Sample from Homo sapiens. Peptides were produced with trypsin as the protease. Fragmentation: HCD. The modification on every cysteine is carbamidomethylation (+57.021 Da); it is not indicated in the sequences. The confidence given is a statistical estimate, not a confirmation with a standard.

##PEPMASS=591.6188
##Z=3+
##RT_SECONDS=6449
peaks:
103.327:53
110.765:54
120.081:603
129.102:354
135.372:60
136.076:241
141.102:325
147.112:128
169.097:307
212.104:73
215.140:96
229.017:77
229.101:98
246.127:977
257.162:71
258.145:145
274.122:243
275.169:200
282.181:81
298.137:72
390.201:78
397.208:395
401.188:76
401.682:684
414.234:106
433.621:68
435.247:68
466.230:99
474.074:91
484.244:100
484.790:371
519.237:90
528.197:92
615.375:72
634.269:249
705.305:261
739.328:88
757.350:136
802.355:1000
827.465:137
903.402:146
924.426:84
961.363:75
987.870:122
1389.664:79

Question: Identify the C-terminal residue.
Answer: K = lysine.

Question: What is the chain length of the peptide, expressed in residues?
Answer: 16 residues in total.

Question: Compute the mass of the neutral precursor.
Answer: 1771.835 Da, the result of (m/z minus 1.00728) times 3.

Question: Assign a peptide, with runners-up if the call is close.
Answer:
1) CIPALDSLTPAN(deam)EDQK	almost certain

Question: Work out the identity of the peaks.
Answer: 129.102 [y1-H2O] | 141.102 [internal PA-CO] | 147.112 [y1] | 169.097 [internal PA] | 215.140 [internal LT] | 246.127 [a2] | 257.162 [y2-H2O] | 258.145 [y2-NH3] | 274.122 [b2] | 275.169 [y2] | 282.181 [internal IPA] | 390.201 [y3] | 397.208 [internal PALD] | 401.682 [y7^2+] | 519.237 [y4] | 634.269 [y5] | 705.305 [y6] | 757.350 [b7] | 802.355 [y7] | 903.402 [y8]

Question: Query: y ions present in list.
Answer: y1, y2, y3, y4, y5, y6, y7 and y8.